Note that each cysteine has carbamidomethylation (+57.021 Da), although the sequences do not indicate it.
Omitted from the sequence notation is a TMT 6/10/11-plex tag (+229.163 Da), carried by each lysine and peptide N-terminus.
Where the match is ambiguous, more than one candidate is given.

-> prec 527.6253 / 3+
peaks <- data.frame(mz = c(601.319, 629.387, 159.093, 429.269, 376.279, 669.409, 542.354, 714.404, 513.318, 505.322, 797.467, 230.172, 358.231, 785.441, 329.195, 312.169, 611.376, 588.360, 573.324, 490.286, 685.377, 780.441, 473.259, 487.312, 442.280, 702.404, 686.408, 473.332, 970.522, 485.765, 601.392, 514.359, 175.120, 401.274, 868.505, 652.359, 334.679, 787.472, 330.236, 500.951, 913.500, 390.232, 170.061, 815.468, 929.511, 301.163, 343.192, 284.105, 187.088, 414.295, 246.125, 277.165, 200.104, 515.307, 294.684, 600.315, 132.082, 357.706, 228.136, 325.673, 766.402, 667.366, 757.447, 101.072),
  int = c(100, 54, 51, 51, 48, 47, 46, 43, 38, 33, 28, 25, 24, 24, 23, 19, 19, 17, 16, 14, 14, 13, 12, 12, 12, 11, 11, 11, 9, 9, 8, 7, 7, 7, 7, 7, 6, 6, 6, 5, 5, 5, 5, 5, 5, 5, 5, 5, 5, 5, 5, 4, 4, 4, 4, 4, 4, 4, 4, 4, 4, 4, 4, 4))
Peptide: QALSWNM(ox)EK
P(correct): 0.99
Not ruled out: nothing close
Formula: C64[13C]8H115N15[15N]2O20S | Precursor error: +6.7 ppm | Explained intensity: 45% | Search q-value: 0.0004 | Protein: Aminotransferase (Dhaf_2403, B8FTJ7) | Observed mass: 1579.854 Da | Order taken from the database: none
Fragment matches: 101.072 immonium Q | 159.093 immonium W | 230.172 whole tag | 330.236 a1+ | 358.231 b1+ | 376.279 y1+ | 401.274 a2+ | 429.269 b2+ | 487.312 y2-H2O+ | 505.322 y2+ | 514.359 a3+ | 542.354 b3+ | 588.360 y3-CH4SO+ | 601.392 a4+ | 611.376 b4-H2O+ | 629.387 b4+ | 652.359 y3+ | 702.404 y4-CH4SO+ | 766.402 y4+ | 787.472 a5+ | 815.468 b5+ | 929.511 b6+

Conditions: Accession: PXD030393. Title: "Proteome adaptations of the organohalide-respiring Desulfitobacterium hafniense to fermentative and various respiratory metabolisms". Sample source (organism): Desulfitobacterium hafniense DCB-2. The proteins were cleaved with trypsin. Mass spectrometer Orbitrap Fusion Lumos, fragmentation HCD.